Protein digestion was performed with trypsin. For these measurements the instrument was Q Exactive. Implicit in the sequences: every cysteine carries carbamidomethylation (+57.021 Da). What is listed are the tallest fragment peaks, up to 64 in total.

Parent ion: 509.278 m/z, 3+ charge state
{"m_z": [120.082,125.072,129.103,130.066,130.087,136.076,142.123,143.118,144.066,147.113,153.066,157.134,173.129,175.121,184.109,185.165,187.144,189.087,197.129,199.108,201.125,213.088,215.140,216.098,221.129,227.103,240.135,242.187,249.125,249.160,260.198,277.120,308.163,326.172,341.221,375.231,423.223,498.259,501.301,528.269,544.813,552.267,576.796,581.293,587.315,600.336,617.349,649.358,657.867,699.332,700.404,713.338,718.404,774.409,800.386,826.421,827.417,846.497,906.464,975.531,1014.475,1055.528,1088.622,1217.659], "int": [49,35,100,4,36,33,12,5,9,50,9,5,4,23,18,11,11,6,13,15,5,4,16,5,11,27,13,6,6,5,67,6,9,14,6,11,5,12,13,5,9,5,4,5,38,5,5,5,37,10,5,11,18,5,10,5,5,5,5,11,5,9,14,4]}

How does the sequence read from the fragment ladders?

Precursor at m/z 509.278 and 3+, hence neutral mass 1524.812 Da.

y ladder, read from the C-terminal end, beginning with water plus a proton (19.018):
y1 147.113: +128.095 = K
y2 260.198: +113.085 = L/I
y3 375.231: +115.033 = D
y5 617.349: +242.118 = maybe E + L/I, or K + N, or N + Q; order not shown
y6 718.404: +101.055 = T
y7 846.497: +128.093 = K
y8 975.531: +129.034 = E
y9 1088.622: +113.091 = L/I
y10 1217.659: +129.037 = E
Subtracting the last y ion from MH+: 308.16 = an open gap

Reading, N- to C-terminus: <gap 308.16>ELEKT<gap 242.118>DLK (unresolved stretches are given as masses). I and L are not distinguished.

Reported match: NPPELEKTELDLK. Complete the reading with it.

308.16 Da is NPP, whose residues add up to 308.148.
242.118 Da is EL, whose residues add up to 242.127.
Its calculated mass is 1524.804 Da, and the precursor gives 1524.812.

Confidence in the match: 0.99
Fragment assignments:
* 129.103 = y(1)-H2O
* 260.198 = y(2)
* 147.113 = y(1)
* 657.867 = y(11)++
* 130.087 = y(1)-NH3
* 718.404 = y(6)
* 184.109 = a(2)
* 1088.622 = y(9)
* 975.531 = y(8)
* 375.231 = y(3)
* 544.813 = y(9)++
* 242.187 = y(2)-H2O
* 649.358 = y(11)-NH3++
* 846.497 = y(7)
* 600.336 = y(10)-H2O++
* 617.349 = y(5)
* 1217.659 = y(10)